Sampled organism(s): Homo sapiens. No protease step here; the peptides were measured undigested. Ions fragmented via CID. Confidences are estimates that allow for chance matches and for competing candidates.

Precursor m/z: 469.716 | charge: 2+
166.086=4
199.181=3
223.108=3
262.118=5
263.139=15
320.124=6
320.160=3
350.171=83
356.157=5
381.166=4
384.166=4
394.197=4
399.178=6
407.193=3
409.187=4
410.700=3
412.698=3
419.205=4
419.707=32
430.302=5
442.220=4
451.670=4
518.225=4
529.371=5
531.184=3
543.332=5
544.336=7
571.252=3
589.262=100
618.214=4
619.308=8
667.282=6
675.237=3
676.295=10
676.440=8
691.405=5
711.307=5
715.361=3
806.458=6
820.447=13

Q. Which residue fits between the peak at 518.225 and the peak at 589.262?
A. Gap 71.037: alanine (A), residue mass 71.037.

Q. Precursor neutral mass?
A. 937.417 Da, obtained as 2 × (m/z − 1.00728).

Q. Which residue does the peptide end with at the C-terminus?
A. Phenylalanine, written F.

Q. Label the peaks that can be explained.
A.
| m/z | ion |
|---|---|
| 589.262 | b(6) |
| 350.171 | y(3) |
| 263.139 | y(2) |
| 676.295 | b(7) |
| 619.308 | y(6) |
| 320.124 | b(3) |
| 518.225 | b(5) |
| 166.086 | y(1) |
| 571.252 | b(6)-H2O |

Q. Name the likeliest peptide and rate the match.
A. GFDPTASPF (99%)

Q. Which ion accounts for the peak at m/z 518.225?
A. The peak at m/z 518.225 is assigned to b(5), which represents the first 5 residues (GFDPT), charge 1+.

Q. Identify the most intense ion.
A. That's b(6) at m/z 589.262, in other words the first 6 residues (GFDPTA), charge 1+.

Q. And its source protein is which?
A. Zinc finger CCCH domain-containing protein 4 (ZC3H4, Q9UPT8), residues 1293 to 1301.